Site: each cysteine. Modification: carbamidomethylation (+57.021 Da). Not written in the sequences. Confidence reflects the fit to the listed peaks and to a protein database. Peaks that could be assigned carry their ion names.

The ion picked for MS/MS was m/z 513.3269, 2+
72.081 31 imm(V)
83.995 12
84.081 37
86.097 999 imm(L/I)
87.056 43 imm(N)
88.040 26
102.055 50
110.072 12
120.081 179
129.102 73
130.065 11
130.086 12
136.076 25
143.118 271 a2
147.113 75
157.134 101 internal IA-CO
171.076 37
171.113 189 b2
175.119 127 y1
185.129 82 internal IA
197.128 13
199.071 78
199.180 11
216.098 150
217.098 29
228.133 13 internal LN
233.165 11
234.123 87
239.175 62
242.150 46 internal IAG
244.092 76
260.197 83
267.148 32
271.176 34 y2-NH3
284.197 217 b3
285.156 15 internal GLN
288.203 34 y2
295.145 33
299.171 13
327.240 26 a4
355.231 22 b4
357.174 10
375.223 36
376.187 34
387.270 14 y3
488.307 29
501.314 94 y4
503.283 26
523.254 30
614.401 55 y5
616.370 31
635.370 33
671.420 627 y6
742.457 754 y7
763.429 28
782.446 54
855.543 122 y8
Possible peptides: {"GIIAGLNVLR": "about even, 50%", "GLIAGLNVLR": "about even, 50%"}
Leucine and isoleucine cannot be told apart here.
Observed mass: 1024.639 Da

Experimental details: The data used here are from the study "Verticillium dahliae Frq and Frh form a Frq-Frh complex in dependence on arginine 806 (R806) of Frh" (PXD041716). The sample analysed here came from Verticillium dahliae JR2. Conditions of this sample: strain: JR2; material: mycelium; medium: simulated xylem medium; time: 2 days; extract: GFP pull-down eluate. The enzyme used for digestion was trypsin. The mass spectrometer was Q Exactive HF. Where isotope peaks gave a fragment's charge, it was converted to its singly charged m/z.